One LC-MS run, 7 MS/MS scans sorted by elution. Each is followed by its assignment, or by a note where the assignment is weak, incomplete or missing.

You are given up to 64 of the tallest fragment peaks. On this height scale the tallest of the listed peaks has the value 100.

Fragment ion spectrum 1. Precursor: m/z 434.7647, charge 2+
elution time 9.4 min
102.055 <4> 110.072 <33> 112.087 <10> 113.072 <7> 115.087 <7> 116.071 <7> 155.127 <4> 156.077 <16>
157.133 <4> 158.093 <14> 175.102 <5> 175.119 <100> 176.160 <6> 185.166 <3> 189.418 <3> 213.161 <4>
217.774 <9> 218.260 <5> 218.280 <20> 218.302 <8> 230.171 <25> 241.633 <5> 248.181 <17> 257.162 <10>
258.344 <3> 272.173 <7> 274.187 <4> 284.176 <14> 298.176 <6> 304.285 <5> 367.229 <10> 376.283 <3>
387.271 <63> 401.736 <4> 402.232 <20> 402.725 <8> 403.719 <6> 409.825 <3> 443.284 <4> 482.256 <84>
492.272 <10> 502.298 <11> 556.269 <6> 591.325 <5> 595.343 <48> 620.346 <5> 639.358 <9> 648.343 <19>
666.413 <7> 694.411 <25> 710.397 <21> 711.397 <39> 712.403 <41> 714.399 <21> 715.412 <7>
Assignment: none found
Neutral mass: 867.515 Da

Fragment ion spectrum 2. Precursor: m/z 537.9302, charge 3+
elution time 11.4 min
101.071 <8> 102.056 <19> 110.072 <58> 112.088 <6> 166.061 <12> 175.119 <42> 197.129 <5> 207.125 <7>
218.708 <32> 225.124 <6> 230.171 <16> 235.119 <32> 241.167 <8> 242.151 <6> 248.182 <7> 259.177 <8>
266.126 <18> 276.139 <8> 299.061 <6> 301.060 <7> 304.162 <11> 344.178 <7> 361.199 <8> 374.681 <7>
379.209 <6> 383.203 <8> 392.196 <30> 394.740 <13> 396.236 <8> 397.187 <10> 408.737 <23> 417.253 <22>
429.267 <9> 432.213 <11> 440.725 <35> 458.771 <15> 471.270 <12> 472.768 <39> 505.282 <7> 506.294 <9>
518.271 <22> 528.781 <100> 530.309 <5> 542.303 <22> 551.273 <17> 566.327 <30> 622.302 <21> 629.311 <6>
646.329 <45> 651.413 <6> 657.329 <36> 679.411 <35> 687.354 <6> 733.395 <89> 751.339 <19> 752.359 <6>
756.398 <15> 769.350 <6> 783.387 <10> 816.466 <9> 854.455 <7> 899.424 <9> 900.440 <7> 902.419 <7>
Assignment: unassigned
Neutral mass: 1610.769 Da
Several fragments fit a peptide of similar m/z: (+229.16)-TSSLDPHQSQQR/3 at m/z 538.28, with y1 175.119, b3 505.282, y4 518.271, y5 646.329, b5 733.395, y6 783.387

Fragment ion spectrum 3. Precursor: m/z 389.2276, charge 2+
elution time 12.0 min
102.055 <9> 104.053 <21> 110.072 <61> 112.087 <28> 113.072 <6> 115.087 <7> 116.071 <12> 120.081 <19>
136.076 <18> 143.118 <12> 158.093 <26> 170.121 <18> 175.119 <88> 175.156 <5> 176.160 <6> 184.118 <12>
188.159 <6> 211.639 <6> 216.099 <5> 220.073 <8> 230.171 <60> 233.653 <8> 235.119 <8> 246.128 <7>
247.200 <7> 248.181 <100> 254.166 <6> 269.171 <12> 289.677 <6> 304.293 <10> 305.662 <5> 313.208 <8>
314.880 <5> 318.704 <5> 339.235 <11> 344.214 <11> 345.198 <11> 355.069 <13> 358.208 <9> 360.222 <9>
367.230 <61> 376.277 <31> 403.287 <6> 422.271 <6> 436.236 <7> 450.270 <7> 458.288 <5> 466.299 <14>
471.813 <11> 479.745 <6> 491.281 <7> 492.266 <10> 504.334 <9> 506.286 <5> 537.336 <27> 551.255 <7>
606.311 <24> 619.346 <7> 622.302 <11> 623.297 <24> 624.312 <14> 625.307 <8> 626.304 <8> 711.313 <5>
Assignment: no peptide assigned
Neutral mass: 776.441 Da

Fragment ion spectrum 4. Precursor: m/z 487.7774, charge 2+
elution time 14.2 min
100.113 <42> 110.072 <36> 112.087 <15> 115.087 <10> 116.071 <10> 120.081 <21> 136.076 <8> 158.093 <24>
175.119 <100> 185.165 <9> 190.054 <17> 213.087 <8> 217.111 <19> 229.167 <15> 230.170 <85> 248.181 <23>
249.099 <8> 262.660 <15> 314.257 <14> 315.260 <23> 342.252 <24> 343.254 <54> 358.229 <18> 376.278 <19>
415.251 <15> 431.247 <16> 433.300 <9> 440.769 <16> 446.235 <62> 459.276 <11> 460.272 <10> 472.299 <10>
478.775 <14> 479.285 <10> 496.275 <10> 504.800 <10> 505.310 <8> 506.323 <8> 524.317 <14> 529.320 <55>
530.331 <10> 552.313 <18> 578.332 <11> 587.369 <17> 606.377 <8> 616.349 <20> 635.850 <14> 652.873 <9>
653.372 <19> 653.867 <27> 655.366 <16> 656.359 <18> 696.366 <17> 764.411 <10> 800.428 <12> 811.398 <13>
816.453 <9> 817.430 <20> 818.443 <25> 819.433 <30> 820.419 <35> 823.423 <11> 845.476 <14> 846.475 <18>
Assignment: (+229.16)-LADSPSR (35%)
Neutral mass: 973.540 Da
Peak annotations:
175.119	y1
446.235	y4
343.254	b1
529.320	b3
616.349	b4
800.428	b6
158.093	y1-NH3
315.260	a1
478.775	precursor-H2O²⁺
112.087	imm R-NH3
230.170	tag ion

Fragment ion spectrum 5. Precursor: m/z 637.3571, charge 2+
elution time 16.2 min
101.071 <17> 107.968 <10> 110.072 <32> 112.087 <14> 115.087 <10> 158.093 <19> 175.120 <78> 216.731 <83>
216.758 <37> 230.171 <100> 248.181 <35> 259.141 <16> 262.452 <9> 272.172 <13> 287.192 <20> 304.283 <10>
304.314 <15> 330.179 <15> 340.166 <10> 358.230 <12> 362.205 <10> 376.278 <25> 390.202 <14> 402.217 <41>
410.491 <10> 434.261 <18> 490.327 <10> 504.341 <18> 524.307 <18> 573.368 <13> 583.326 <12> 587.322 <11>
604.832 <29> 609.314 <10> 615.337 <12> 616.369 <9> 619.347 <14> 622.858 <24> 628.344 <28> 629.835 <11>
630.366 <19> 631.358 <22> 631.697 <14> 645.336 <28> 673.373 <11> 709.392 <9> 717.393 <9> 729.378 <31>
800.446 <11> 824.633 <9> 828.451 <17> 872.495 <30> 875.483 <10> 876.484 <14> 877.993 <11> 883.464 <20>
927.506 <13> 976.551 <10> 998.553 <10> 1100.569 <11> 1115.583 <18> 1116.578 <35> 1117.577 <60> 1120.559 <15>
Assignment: (+229.16)-GDAQQVVATR (85%)
Matched intensity: 35%
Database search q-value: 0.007
Neutral mass: 1272.700 Da
Peak annotations:
175.120	y1
872.495	y8
287.192	b1
402.217	b2
729.378	b5
828.451	b6
927.506	b7
998.553	b8
158.093	y1-NH3
259.141	y2-NH3
330.179	y3-NH3
800.446	a6
628.344	precursor-H2O²⁺
101.071	imm Q
112.087	imm R-NH3
230.171	tag ion

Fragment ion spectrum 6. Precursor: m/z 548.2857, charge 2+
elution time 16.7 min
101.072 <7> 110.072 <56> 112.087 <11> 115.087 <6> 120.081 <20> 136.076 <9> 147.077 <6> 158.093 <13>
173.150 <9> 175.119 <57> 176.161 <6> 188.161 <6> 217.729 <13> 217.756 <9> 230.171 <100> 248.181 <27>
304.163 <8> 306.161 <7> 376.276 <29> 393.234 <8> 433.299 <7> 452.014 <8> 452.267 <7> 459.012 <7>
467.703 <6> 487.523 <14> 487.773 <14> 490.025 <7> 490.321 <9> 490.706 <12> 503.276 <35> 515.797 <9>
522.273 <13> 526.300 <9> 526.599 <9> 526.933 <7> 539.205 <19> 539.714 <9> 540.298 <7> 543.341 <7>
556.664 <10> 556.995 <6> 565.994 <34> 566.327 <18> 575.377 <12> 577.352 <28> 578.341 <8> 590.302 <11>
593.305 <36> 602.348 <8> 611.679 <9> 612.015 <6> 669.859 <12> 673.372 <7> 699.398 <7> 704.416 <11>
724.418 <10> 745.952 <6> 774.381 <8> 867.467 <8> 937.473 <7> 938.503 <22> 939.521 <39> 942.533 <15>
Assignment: (+229.16)-SADSPSFR (50%)
Neutral mass: 1094.557 Da
Peak annotations:
175.119	y1
593.305	y5
503.276	b3
590.302	b4
774.381	b6
158.093	y1-NH3
112.087	imm R-NH3
120.081	imm F
230.171	tag ion

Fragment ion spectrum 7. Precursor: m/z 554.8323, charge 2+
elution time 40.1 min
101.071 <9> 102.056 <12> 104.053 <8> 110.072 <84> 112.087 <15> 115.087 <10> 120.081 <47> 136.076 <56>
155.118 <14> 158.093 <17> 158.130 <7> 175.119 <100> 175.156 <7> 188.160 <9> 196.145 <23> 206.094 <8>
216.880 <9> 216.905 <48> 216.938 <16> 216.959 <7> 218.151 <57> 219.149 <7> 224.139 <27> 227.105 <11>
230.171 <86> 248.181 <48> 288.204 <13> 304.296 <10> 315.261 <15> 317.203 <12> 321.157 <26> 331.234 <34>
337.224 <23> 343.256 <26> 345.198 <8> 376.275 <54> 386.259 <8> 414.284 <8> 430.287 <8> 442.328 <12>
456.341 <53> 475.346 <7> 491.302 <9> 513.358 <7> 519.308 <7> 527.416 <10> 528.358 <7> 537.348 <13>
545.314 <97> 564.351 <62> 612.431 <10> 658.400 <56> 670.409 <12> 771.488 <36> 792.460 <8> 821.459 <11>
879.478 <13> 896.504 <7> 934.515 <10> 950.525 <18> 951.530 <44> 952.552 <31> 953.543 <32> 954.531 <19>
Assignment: (+229.16)-ISDYLLR (60%)
Neutral mass: 1107.650 Da
Peak annotations:
175.119	y1
288.204	y2
564.351	y4
343.256	b1
430.287	b2
545.314	b3
821.459	b5
158.093	y1-NH3
315.261	a1
112.087	imm R-NH3
136.076	imm Y
230.171	tag ion

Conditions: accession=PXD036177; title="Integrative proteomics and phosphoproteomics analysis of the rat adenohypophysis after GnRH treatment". Sample species: Rattus norvegicus. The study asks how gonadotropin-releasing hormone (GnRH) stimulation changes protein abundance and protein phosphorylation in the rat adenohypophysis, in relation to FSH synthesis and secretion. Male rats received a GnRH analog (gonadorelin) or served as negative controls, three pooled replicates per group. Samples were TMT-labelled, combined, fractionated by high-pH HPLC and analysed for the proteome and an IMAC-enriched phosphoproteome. Enzyme used for proteolysis: trypsin. For these measurements the instrument was Q Exactive HF and fragmentation was done by HCD.